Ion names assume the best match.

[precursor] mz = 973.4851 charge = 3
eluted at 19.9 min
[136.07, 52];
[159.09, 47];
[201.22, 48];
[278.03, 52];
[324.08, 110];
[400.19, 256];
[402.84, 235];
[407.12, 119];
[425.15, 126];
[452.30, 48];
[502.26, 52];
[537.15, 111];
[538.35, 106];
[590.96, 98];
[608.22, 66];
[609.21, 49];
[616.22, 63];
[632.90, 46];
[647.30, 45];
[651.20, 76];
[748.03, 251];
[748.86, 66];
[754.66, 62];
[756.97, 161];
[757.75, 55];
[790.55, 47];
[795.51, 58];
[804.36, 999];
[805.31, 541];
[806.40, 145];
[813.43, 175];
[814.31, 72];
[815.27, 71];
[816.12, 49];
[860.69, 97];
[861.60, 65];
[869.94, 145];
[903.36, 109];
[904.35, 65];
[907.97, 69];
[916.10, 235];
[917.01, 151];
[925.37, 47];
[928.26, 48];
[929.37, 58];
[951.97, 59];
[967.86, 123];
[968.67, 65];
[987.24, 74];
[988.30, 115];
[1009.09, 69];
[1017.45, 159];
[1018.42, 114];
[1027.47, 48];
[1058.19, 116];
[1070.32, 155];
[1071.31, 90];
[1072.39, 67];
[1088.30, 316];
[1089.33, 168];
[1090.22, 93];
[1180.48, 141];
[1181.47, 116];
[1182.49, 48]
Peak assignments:
mz,ion
400.19,y3
537.15,y4
608.22,y5
804.36,y7
402.84,y7++
903.36,y8
452.30,y8++
1017.45,y9
1180.48,y10
647.30,y11++
916.10,y16++
987.24,b12
1088.30,b13
756.97,b17++
813.43,b18++
869.94,b19++
1058.19,b22++
1070.32,b13-H2O
590.96,y10++ or b8
136.07,imm(Y)
805.31,y7 M+1
904.35,y8 M+1
1018.42,y9 M+1
1071.31,b13-H2O M+1
1089.33,b13 M+1
1181.47,y10 M+1
Proposed sequence: SGGGSASSHSTATPPETIIYNVPVAHPQR
Certainty: confident
Formula: C125H196N38O43; Theoretical neutral mass: 2917.4318 Da; Precursor mass error: +0.6 ppm; Matched intensity: 62%; Bond coverage: 11 of 28; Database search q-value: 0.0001; Protein: Smrter, isoform G (Smr, M9PGZ8); Location: 2174-2202; Stretches of unproven order: S1-A12, P14-T17, P23-V24, P27-R29

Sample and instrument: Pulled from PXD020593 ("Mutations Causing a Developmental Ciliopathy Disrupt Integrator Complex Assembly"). Species listed for the study: Drosophila melanogaster and Homo sapiens. Sample conditions: strain: S2. Digestion protease: trypsin. MS instrument: Orbitrap Fusion. Low-resolution MS/MS; allow 0.5 m/z on fragment masses.